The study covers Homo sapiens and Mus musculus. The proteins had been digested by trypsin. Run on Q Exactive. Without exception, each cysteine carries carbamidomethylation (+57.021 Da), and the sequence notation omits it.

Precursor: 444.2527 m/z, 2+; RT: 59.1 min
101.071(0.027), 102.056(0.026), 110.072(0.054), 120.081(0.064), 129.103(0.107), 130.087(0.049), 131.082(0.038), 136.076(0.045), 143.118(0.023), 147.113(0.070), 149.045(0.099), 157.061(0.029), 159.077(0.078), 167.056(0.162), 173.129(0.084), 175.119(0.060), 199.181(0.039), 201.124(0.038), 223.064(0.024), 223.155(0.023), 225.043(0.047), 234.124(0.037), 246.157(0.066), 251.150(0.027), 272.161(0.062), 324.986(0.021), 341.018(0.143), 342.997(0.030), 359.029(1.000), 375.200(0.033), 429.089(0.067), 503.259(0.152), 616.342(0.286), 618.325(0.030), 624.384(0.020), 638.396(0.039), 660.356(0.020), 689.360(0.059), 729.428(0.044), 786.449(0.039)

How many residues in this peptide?
It contains 8 residues.

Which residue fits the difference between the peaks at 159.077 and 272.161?
The distance between the peaks is 113.084, which fits the residue mass of leucine or isoleucine (L/I), 113.084.

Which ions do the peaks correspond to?
y1 +R = 175.119 | y2 +A = 246.157 | y3 +E = 375.200 | y4 +Q = 503.259 | y5 +L = 616.342 | y6 +I = 729.428 | y7 +G = 786.449 | b2 +TG = 159.077 | b3 +I = 272.161 | a2 = 131.082 | Imm-Q = 101.071 | Imm-E = 102.056

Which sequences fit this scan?
TGILQEAR
P(correct): 0.99

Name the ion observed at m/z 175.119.
Ion: y1. m/z: 175.119. Corresponds to the last residue (R), charge 1+.

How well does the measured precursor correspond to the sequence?
The expected m/z is 444.2509, making the error +4.1 ppm.